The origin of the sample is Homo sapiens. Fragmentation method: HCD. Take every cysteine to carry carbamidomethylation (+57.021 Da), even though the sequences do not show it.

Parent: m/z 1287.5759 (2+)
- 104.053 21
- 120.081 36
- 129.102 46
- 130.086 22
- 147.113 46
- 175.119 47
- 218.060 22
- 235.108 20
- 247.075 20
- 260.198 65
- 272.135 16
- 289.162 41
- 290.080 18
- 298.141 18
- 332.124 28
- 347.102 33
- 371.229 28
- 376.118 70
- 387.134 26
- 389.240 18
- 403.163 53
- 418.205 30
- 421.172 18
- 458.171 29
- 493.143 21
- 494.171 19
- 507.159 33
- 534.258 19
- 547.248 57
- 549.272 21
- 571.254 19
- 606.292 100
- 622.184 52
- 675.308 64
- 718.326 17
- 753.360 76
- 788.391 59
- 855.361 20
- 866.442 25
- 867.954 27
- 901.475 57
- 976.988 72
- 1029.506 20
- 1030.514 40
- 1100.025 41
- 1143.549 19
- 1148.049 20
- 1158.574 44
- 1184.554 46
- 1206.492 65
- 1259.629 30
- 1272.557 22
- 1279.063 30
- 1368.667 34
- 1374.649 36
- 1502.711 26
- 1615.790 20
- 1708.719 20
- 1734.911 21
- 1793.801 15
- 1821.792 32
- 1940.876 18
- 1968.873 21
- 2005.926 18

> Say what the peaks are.
* 147.113 = y1 +K
* 260.198 = y2 +L
* 389.240 = y3 +E
* 549.272 = y4 +C
* 606.292 = y5 +G
* 753.360 = y6 +F
* 866.442 = y7 +L
* 1029.506 = y8 +Y
* 1143.549 = y9 +N
* 1368.667 = y11 +PQ
* 1734.911 = y14 +PLR
* 867.954 = y14^2
* 976.988 = y16^2 +MS
* 1100.025 = y18^2 +MD
* 376.118 = b3 +[Acetyl]-SMD
* 507.159 = b4 +M
* 622.184 = b5 +D
* 1206.492 = b10
* 1708.719 = b14
* 1821.792 = b15 +L
* 1968.873 = b16 +F
* 129.102 = y1-H2O
* 130.086 = y1-NH3
* 371.229 = y3-H2O
* 1793.801 = a15
* 1940.876 = a16
* 1279.063 = precursor-NH3^2
* 218.060 = internal GC
* 247.075 = internal MD
* 290.080 = internal CE
* 347.102 = internal GCE
* 403.163 = internal CEL
* 493.143 = internal MDMD
* 494.171 = internal FGCE
* 104.053 = immonium M
* 120.081 = immonium F

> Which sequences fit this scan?
1) [Acetyl]-SMDMDMSPLRPQNYLFGCELK	very high